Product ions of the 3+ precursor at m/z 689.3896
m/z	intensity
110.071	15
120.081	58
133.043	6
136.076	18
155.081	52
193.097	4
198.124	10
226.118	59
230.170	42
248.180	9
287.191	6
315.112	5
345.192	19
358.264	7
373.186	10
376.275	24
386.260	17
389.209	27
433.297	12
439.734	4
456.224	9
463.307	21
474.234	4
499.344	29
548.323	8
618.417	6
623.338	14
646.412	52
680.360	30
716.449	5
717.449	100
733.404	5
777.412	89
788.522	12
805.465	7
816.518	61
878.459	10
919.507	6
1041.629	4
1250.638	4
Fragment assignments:
376.275  y1 +K[TMT6plex]
463.307  y2 +S
623.338  y3 +C[Carbamidomethyl]
680.360  y4 +G
777.412  y5 +P
389.209  y5^2
878.459  y6 +T
439.734  y6^2
1250.638  y10
287.191  b1 +[TMT6plex]-G
386.260  b2 +V
499.344  b3 +L
646.412  b4 +F
717.449  b5 +A
816.518  b6 +V
1041.629  b9 +PGA
358.264  a2
618.417  a4
788.522  a6
155.081  internal PG
226.118  internal PGA
315.112  internal PGC[Carbamidomethyl]
373.186  internal PGAF
474.234  internal PGAFT
120.081  Imm-F
133.043  Imm-C(cam)
230.170  tag ion
Peptide candidates:
  [TMT6plex]-GVLFAVPGAFTPGC[Carbamidomethyl]SK[TMT6plex] (prob. 99%)
Modified residues: a TMT 6/10/11-plex tag on the N-terminus, carbamidomethylation on C14 and a TMT 6/10/11-plex tag on K16
Chemical formula: C90[13C]8H154N20[15N]2O24S
Error: +1.6 ppm
Backbone bonds with an ion: 13 of 15
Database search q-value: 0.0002
From protein: Peroxiredoxin-5 (PRDX5, I3J024)
Protein positions: 62-77
Organism: Oreochromis niloticus
Neutral mass: 2065.147 Da
Stretches of unproven order: P7-A9

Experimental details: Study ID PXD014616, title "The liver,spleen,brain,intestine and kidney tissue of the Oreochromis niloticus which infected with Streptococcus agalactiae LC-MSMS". Source species: Oreochromis niloticus niloticus. Tissue lysis in urea/SDS, reduction, alkylation, trypsin digestion, TMT labelling, pooling, high-pH reversed-phase fractionation, then nanoLC C18 with Q Exactive MS/MS (m/z 350-1300). Experimental condition: fraction: 10. The proteins underwent trypsin digestion. Fragment spectra were generated by HCD and measured on Q Exactive.